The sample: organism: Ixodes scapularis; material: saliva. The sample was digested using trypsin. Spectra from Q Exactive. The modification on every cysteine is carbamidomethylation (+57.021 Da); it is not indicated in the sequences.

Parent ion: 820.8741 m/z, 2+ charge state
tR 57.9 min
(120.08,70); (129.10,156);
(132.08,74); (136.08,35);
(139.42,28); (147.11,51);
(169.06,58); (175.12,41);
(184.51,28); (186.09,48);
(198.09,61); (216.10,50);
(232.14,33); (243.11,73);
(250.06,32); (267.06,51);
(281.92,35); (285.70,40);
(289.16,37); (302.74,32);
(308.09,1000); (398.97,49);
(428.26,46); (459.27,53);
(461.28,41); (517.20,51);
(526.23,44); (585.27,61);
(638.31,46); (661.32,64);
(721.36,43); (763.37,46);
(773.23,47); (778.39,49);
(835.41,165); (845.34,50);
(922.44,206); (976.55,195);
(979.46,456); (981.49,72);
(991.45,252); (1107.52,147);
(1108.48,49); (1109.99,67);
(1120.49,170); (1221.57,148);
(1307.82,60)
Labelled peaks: {"175.12": "y(1) +R", "289.16": "y(2) +N", "459.27": "y(4) +AV", "721.36": "y(6) +FD", "778.39": "y(7) +G", "835.41": "y(8) +G", "922.44": "y(9) +S", "979.46": "y(10) +G", "1107.52": "y(11) +Q", "1221.57": "y(12) +N", "216.10": "b(3) +GAS", "198.09": "b(3)-H2O", "517.20": "b(6)-NH3", "120.08": "immonium F"}
Match: GASGFNQGSGGFDAVNR (0.99)
Molecular formula: C68H101N23O25; Intensity explained: 34%; Cleavages seen: 11 of 16; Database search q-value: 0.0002; Observed mass: 1639.734 Da